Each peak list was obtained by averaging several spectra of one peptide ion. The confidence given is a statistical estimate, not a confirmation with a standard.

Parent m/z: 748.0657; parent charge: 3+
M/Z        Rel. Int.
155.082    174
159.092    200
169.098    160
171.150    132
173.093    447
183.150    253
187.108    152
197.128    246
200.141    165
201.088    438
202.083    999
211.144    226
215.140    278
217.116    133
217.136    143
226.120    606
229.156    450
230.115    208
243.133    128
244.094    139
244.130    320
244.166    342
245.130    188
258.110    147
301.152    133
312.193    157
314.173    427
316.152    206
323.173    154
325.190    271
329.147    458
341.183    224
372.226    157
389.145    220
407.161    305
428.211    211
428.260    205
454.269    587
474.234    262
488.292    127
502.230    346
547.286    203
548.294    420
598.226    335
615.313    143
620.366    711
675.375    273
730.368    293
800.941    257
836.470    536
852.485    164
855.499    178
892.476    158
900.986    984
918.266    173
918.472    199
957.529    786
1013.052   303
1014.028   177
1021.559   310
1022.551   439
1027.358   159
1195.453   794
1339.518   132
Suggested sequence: AEQLEAFVDLRDVRQPEVK (prob. 90%)
PTMs: none | Chemical formula: C98H160N28O32 | Cleavages seen: 7 of 18 | From protein: DNA-directed RNA polymerase subunit alpha (rpoA, P0A7Z4) | Order taken from the database: A1-E2, F7-D9, L10-D12, V13-K19
Peaks accounted for: 855.499 -> y7; 428.260 -> y7^2+; 620.366 -> y10^2+; 800.941 -> y13^2+; 836.470 -> y14^2+; 900.986 -> y15^2+; 957.529 -> y16^2+; 1021.559 -> y17^2+; 201.088 -> b2; 329.147 -> b3; 229.156 -> y2-NH3; 454.269 -> y4-H2O; 892.476 -> y15-NH3^2+; 1013.052 -> y17-NH3^2+; 173.093 -> a2; 301.152 -> a3; 314.173 -> int(LEA)

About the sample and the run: The sample under study is from Escherichia coli. MS2 fragmentation method: HCD.